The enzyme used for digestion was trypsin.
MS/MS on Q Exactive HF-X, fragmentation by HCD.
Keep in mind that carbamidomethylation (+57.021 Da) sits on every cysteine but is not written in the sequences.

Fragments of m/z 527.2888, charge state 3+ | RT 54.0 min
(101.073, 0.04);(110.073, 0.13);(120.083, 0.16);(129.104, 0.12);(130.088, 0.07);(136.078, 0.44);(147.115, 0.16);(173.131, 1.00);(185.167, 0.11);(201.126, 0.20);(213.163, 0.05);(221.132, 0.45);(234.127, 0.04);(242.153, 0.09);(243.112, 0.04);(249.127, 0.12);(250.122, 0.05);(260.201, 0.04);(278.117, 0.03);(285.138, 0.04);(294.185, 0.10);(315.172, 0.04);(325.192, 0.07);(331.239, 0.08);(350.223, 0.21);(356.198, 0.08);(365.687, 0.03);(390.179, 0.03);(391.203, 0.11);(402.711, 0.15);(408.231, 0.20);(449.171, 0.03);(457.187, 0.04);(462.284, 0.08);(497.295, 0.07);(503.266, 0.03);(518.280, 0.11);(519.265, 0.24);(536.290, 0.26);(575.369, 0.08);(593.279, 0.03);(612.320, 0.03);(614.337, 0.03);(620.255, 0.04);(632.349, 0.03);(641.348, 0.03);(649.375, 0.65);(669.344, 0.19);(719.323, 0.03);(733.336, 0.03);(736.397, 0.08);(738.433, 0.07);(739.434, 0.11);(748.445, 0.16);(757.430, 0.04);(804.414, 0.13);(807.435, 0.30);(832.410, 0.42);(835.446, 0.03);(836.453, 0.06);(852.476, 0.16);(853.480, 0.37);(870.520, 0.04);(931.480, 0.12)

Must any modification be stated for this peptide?
Yes, this peptide has deamidation on N5.

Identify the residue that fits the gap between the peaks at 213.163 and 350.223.
A residue mass of 137.059, that of histidine (H), matches the observed gap of 137.060.

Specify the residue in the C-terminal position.
K, that is, lysine.

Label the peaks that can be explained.
147.115 = y(1) | 294.185 = y(2) | 408.231 = y(3) | 536.290 = y(4) | 649.375 = y(5) | 325.192 = y(5)^2+ | 748.445 = y(6) | 213.163 = b(2) | 350.223 = b(3) | 497.295 = b(4) | 612.320 = b(5) | 669.344 = b(6) | 832.410 = b(7) | 931.480 = b(8) | 129.104 = y(1)-18 | 130.088 = y(1)-17 | 391.203 = y(3)-17 | 518.280 = y(4)-18 | 519.265 = y(4)-17 | 632.349 = y(5)-17 | 185.167 = a(2) | 641.348 = a(6) | 804.414 = a(7) | 242.153 = internal LQ | 243.112 = internal QN | 285.138 = internal HF | 356.198 = internal LQN | 390.179 = internal QNF | 457.187 = internal HFN[Deamidated]G | 503.266 = internal LQNF | 101.073 = Q immonium | 110.073 = H immonium | 120.083 = F immonium | 136.078 = Y immonium

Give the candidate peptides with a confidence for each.
VLHFN[Deamidated]GYVLQNFK
Match confidence: almost certain
Close rivals: none close

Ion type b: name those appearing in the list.
b2, b3, b4, b5, b6, b7 and b8.

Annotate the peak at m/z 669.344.
What appears at m/z 669.344 is b(6), namely the first 6 residues (VLHFNG), charge 1+.